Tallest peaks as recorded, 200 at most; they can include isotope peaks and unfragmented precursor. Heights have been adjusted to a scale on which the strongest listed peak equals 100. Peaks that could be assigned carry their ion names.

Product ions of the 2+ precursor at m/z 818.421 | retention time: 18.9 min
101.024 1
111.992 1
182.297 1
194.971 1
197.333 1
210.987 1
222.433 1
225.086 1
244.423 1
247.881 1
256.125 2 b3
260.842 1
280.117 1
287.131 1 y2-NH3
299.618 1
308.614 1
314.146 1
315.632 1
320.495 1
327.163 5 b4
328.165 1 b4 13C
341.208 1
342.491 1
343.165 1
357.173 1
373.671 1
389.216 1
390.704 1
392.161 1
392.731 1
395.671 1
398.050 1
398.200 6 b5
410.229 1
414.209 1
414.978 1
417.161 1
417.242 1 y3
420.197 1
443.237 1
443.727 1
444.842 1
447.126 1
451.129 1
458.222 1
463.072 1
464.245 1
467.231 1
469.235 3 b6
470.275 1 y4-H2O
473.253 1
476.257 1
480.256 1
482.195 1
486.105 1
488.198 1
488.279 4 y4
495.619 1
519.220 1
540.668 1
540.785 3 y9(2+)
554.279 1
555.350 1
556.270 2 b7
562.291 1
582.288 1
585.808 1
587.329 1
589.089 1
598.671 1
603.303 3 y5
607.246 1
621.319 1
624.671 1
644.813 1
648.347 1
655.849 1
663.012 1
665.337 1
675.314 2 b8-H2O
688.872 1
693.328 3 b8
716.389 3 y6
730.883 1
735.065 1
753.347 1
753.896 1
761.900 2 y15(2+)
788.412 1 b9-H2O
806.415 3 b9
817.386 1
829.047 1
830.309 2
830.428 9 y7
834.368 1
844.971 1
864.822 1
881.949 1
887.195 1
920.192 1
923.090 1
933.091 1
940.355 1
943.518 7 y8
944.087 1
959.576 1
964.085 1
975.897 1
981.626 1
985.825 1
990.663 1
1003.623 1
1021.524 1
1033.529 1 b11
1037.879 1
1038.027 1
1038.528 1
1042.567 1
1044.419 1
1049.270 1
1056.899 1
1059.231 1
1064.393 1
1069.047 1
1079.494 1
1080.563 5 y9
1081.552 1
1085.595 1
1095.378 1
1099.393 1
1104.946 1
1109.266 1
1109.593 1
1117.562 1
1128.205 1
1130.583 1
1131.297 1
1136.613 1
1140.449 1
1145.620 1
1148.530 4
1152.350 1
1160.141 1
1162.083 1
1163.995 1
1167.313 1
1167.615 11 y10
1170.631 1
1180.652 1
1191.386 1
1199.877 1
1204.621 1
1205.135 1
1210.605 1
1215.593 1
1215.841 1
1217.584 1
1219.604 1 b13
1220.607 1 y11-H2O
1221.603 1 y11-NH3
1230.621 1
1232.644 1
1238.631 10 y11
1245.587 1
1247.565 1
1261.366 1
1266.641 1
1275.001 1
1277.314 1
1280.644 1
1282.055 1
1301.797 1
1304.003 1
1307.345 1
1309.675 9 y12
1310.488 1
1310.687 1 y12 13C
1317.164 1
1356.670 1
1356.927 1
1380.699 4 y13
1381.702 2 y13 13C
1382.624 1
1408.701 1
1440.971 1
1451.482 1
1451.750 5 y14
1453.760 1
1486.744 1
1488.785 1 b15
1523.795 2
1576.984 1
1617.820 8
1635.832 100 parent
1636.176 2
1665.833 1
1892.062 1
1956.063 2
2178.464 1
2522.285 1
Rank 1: [Acetyl]-AAAAAASHLNLDALRE (confidence 0.99)
Mods: acetylation on the N-terminus | Elemental formula: C69H114N22O24 | Matched intensity: 68% | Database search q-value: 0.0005 | Source protein: E3 ubiquitin-protein ligase TRIM32 (Trim32, Q8CH72) | Protein positions: 2-17 | Residues whose order the peaks leave open: L14-R15

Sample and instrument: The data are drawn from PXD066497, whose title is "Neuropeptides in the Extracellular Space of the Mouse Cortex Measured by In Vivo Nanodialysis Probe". The material is from Mus musculus. Was there a digestion step? No, the peptides were measured without protease treatment. These spectra were measured on timsTOF Pro.